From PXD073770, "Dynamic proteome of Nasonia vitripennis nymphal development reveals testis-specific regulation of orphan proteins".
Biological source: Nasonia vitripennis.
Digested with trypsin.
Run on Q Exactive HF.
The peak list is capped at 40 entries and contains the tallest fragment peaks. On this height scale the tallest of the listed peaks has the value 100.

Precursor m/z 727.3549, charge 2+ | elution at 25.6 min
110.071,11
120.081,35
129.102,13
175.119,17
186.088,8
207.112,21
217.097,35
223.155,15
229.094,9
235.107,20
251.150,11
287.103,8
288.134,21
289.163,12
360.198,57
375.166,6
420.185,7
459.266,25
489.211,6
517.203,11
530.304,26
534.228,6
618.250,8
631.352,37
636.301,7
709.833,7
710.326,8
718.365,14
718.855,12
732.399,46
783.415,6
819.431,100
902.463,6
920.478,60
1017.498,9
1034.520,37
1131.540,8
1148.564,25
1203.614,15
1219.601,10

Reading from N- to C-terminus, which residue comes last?
Arginine, symbol R.

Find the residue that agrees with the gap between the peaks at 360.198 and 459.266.
The gap is 99.068, which matches valine (V), residue mass 99.068.

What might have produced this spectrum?
FSANNTSTTAVANR - confident

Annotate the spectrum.
175.119: y1+ | 289.163: y2+ | 360.198: y3+ | 459.266: y4+ | 530.304: y5+ | 631.352: y6+ | 732.399: y7+ | 819.431: y8+ | 920.478: y9+ | 1034.520: y10+ | 1148.564: y11+ | 1219.601: y12+ | 235.107: b2+ | 420.185: b4+ | 534.228: b5+ | 902.463: y9-H2O+ | 1017.498: y10-NH3+ | 1131.540: y11-NH3+ | 217.097: b2-H2O+ | 288.134: b3-H2O+ | 517.203: b5-NH3+ | 618.250: b6-NH3+ | 207.112: a2+ | 186.088: int. AN | 229.094: int. NN | 120.081: Imm-F

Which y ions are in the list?
y1, y2, y3, y4, y5, y6, y7, y8, y9, y10, y11 and y12.

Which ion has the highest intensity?
That peak, m/z 819.431, is y8+: the last 8 residues (STTAVANR), charge 1+.

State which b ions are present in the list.
b2, b4 and b5.

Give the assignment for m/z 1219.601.
That's y12+ at m/z 1219.601, in other words the last 12 residues (ANNTSTTAVANR), charge 1+.